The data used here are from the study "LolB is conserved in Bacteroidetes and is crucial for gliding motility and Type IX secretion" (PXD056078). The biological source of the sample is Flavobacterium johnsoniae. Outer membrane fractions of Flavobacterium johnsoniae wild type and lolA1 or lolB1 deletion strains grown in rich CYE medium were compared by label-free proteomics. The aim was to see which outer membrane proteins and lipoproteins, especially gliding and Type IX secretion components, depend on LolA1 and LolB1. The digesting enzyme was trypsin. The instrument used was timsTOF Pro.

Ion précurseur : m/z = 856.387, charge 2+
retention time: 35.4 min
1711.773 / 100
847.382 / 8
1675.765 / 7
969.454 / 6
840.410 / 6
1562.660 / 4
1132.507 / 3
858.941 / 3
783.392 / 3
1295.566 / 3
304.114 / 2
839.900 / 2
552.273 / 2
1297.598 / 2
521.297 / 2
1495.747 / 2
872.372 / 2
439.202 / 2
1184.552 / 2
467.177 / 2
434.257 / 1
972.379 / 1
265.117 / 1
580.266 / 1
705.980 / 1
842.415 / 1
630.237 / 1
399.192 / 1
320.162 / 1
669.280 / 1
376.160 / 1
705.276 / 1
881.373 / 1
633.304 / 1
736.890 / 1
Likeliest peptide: IN[Deamidated]STYYEGDFSSLSK
Estimated confidence: 0.95
Mods: deamidation on N2
Monoisotopic mass: 1710.7625 Da
Intensity explained: 78%
Bond coverage: 7 of 14
From protein: Hypothetical lipoprotein (Fjoh_1066, A5FL25)
Location: 110-124
Species: Flavobacterium johnsoniae
Interpreted peaks:
mz,ion
304.114,int N[Deamidated]ST
399.192,b4-H2O
434.257,y4
467.177,int N[Deamidated]STY
521.297,y5
580.266,b5
783.392,y7
840.410,y8
847.382,prec-H2O^2
872.372,b7
969.454,y9
1132.507,y10
1295.566,y11
1711.773,prec